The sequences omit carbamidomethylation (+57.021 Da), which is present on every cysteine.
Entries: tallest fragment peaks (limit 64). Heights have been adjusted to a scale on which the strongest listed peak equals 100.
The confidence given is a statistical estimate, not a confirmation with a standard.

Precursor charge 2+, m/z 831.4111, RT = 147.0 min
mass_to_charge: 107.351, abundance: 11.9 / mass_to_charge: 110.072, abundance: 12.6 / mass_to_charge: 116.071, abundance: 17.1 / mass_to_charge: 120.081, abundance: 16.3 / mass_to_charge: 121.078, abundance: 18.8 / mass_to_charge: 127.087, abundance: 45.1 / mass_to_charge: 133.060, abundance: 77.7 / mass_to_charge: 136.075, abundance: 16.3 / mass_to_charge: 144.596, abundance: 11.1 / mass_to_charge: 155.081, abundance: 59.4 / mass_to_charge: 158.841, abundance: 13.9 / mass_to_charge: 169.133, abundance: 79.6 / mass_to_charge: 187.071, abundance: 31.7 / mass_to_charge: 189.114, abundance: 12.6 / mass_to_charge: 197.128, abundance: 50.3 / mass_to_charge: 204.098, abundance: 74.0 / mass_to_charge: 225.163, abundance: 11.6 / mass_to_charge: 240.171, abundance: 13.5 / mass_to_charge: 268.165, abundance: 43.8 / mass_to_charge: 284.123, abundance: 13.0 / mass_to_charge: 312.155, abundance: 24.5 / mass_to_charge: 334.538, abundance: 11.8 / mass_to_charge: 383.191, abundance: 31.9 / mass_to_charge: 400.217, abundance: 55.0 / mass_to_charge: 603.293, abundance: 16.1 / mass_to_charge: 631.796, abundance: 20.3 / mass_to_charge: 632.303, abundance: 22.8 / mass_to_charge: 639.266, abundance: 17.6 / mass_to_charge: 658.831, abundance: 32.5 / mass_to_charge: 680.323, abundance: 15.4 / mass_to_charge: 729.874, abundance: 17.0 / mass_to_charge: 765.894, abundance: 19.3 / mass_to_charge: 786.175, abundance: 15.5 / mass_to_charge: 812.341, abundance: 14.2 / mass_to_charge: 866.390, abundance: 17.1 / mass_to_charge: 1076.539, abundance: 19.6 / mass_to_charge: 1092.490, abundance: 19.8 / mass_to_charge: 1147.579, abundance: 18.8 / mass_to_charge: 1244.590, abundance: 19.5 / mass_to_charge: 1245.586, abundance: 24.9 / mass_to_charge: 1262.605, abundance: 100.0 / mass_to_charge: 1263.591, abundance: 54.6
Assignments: 133.060 (y1 +N); 204.098 (y2 +A); 400.217 (y4 +PV); 155.081 (b2 +GP); 268.165 (b3 +L); 1076.539 (b10); 1147.579 (b11 +A); 1262.605 (b12 +D); 631.796 (b12^2); 680.323 (b13^2 +P); 729.874 (b14^2 +V); 187.071 (y2-NH3); 383.191 (y4-NH3); 1244.590 (b12-H2O); 1245.586 (b12-NH3); 127.087 (a2); 240.171 (a3); 169.133 (int PV-CO); 197.128 (int PV); 284.123 (int ADP); 312.155 (int DPV); 110.072 (immonium H); 632.303 (b12^2+i)
Hits:
1. GPLENLSDHLADPVAN | very strong
Modified residues: none
Formula: C71H112N20O26
Monoisotopic mass: 1660.8057 Da
Error: +1.2 ppm
Explained intensity: 71%
Bonds covered: 8 of 15
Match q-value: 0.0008
Protein's organism: Physcomitrium patens
Neutral mass: 1660.808 Da
Specificity: one end was not made by the enzyme
Residues whose order the peaks leave open: G1-P2, E4-L10

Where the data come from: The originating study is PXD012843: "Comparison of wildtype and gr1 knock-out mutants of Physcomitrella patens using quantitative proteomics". Species sampled: Physcomitrium patens. Conditions of this sample: material: protonema; treatment: low light; mixed genotypes: wild type background (plastid roGFP2 sensor line) and gr1 knockout. The protease used was trypsin. Tandem mass spectra were obtained on Q Exactive by means of HCD fragmentation.